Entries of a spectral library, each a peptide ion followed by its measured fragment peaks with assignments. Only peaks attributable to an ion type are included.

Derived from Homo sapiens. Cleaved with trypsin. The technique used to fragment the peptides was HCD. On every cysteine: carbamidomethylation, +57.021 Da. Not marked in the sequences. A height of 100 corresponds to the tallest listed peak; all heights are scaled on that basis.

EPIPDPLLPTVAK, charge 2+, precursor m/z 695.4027
102.056   22 a1
129.103   45 y1-18
130.087   19 y1-17
147.113   25 y1
183.150   23 internal PI-28
185.092   18 internal PD-28
199.108   20 a2
201.124   23 y2-17
209.093   27 b2-18
211.144   18 internal PI
213.087   52 internal PD
218.150   12 y2
227.103   16 b2
326.171   15 internal IPD
419.775   43 y8(2+)
515.320   72 y5
525.815   29 y10(2+)
536.310   13 internal PDPLL
628.403   20 y6
838.541   100 y8
953.567   15 y9
1050.622   79 y10
Reliability: near certain